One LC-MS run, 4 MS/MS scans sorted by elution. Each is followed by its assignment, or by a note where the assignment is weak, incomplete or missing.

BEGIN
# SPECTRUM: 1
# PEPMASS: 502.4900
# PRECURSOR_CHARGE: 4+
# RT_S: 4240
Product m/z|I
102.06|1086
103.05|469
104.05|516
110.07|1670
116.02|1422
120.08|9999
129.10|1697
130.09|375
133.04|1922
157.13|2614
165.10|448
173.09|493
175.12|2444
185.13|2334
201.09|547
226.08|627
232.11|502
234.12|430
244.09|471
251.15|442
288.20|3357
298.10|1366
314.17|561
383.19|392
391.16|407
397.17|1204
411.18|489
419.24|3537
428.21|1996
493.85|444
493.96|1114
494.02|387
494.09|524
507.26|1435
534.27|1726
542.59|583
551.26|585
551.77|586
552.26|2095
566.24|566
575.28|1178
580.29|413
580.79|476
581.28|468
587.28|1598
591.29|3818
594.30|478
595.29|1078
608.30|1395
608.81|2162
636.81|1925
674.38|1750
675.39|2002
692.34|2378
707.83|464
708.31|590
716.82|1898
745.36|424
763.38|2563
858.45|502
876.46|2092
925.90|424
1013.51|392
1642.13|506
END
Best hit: LAENFC[+57.0215]VC[+57.0215]HLATGDMLR 99%
Precursor error: +6.8 ppm; Share of listed intensity explained: 73%; Cleavages seen: 15 of 16; Source protein: Adenylate kinase 2, mitochondrial (AK2, P54819); Position in protein: 35-51; Organism: Homo sapiens; Residues the ladder does not order: L1-A2
What each peak is: 120.08 -> imm. F; 591.29 -> y5; 419.24 -> y3; 288.20 -> y2; 157.13 -> a2; 763.38 -> y7; 175.12 -> y1; 692.34 -> y6; 185.13 -> b2; 876.46 -> y8; 428.21 -> b4; 636.81 -> y11^2; 133.04 -> imm. C(cam); 716.82 -> y12^2; 534.27 -> y4; 110.07 -> imm. H; 587.28 -> y10^2; 507.26 -> y9^2; 298.10 -> internal C[+57.0215]H; 397.17 -> internal VC[+57.0215]H; 575.28 -> b5; 102.06 -> imm. E; 226.08 -> internal EN-H2O; 708.31 -> y12-NH3^2; 566.24 -> b9^2; 314.17 -> b3; 201.09 -> internal AE; 104.05 -> imm. M; 858.45 -> y8-H2O; 173.09 -> internal AT; 411.18 -> b4-NH3; 244.09 -> internal EN; 707.83 -> y12-H2O^2; 251.15 -> internal HL; 745.36 -> y7-H2O; 391.16 -> internal ENF; 1013.51 -> y9

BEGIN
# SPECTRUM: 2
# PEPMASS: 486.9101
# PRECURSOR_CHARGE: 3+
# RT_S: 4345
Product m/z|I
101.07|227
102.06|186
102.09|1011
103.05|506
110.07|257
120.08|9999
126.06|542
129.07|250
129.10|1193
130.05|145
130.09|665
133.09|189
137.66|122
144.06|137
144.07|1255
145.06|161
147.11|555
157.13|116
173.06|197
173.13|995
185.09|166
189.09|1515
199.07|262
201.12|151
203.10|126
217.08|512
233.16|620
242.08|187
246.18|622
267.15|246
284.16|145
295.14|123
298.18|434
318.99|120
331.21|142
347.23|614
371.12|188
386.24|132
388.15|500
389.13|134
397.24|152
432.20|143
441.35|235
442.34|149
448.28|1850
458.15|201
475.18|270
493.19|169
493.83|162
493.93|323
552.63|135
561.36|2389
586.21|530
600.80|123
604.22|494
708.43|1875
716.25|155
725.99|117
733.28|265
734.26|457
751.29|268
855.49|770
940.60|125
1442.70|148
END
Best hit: DTN[+0.9840]GSQFFITTVK 80%; else DTNGSQ[+0.9840]FFITTVK 20%
The peaks do not settle the modification site.
Source protein: Peptidyl-prolyl cis-trans isomerase B (PPIB, P23284); Position in protein: 146-158; Organism: Homo sapiens
What each peak is, assuming the first: 120.08 -> imm. F; 561.36 -> y5; 708.43 -> y6; 448.28 -> y4; 189.09 -> a2; 129.10 -> y1-H2O; 173.13 -> internal TV-CO; 855.49 -> y7; 130.09 -> y1-NH3; 246.18 -> y2; 347.23 -> y3; 147.11 -> y1; 586.21 -> b6-H2O; 217.08 -> b2; 388.15 -> internal N[+0.9840]GSQ; 604.22 -> b6; 734.26 -> b7-NH3; 751.29 -> b7; 733.28 -> b7-H2O; 199.07 -> b2-H2O; 267.15 -> internal FF-CO; 101.07 -> imm. Q; 458.15 -> b5-H2O; 173.06 -> internal N[+0.9840]G; 371.12 -> b4-H2O; 185.09 -> internal TT-H2O; 145.06 -> internal GS; 201.12 -> internal TV; 389.13 -> b4; 203.10 -> internal TT; 295.14 -> internal FF

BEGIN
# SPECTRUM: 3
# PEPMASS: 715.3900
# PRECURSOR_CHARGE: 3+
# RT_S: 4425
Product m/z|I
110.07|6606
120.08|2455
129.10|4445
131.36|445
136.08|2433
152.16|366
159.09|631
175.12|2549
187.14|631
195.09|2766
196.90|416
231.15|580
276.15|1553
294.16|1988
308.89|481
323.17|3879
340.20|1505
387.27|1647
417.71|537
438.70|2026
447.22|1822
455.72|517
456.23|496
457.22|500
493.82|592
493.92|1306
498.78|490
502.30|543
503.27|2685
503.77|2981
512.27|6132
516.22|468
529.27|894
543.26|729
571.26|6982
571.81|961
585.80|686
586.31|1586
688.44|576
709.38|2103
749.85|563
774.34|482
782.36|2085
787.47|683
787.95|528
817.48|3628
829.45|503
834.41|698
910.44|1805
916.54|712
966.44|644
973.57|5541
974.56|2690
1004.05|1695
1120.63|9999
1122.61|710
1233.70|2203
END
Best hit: HGVYNPNKIFGVTTLDIVR picked at isotope +1 90%
Share of listed intensity explained: 72%; Cleavages seen: 13 of 18; Source protein: Malate dehydrogenase, mitochondrial (MDH2, P40926); Position in protein: 158-176; Organism: Homo sapiens; Residues the ladder does not order: H1-G2, P6-N7, T13-L15, I17-V18
What each peak is: 1120.63 -> y10; 571.26 -> b5; 110.07 -> imm. H; 512.27 -> b9^2; 973.57 -> y9; 817.48 -> y7; 503.77 -> b9-H2O^2 isotope; 195.09 -> b2; 503.27 -> b9-H2O^2; 175.12 -> y1; 120.08 -> imm. F; 136.08 -> imm. Y; 1233.70 -> y11; 709.38 -> parent-NH3^3; 782.36 -> b7; 294.16 -> b3; 447.22 -> b8-NH3^2; 910.44 -> b8; 387.27 -> y3; 586.31 -> b10^2 isotope; 276.15 -> b3-H2O; 340.20 -> internal PNK; 543.26 -> a5; 916.54 -> y8; 585.80 -> b10^2; 502.30 -> y4; 457.22 -> b4

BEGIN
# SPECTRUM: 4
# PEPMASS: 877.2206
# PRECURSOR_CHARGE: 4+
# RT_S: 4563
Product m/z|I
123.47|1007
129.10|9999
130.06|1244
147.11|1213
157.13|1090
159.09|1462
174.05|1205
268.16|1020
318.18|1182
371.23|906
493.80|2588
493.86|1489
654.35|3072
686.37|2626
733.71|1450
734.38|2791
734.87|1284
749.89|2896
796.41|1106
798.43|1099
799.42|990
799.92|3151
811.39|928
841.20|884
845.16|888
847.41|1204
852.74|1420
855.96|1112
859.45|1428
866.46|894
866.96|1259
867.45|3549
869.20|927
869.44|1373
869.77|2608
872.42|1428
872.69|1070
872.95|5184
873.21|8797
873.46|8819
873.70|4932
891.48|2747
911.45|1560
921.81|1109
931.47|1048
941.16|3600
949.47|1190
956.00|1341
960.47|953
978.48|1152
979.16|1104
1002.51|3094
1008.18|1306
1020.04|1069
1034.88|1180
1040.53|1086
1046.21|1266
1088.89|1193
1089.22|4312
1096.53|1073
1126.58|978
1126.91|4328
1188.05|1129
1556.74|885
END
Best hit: KLELSDNRVSGGLEVLAEKC[+57.0215]PNLTHLNLSGNK 90%
Precursor error: +5.0 ppm; Share of listed intensity explained: 51%; Cleavages seen: 15 of 31; Source protein: Acidic leucine-rich nuclear phosphoprotein 32 family member A (ANP32A, P39687); Position in protein: 68-99; Organism: Homo sapiens; Residues the ladder does not order: N7-E14, P21-S29, G30-N31
What each peak is: 129.10 -> y1-H2O; 873.46 -> parent-NH3^4 2nd isotope; 873.21 -> parent-NH3^4 isotope; 872.95 -> parent-NH3^4; 1089.22 -> y30^3 isotope; 654.35 -> y12^2; 749.89 -> b14^2; 734.38 -> y13^2; 891.48 -> b17^2; 686.37 -> b6; 733.71 -> b20^3; 956.00 -> b18^2; 1008.18 -> y28^3; 147.11 -> y1; 1088.89 -> y30^3; 318.18 -> y3; 855.96 -> b16^2; 979.16 -> y27^3; 798.43 -> y14^2; 872.69 -> parent-H2O^4; 1020.04 -> b19^2; 799.42 -> b15^2; 1126.58 -> y31^3; 371.23 -> b3

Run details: Species of origin: Homo sapiens. Secretome and extracellular vesicle proteins from AML blast cultures were analysed by LC-MS/MS on a Q Exactive. Sample conditions: clinical group: acute myeloid leukemia; method: Q Exactive LC-MS/MS. The proteins were cleaved with trypsin. Fragmentation by HCD.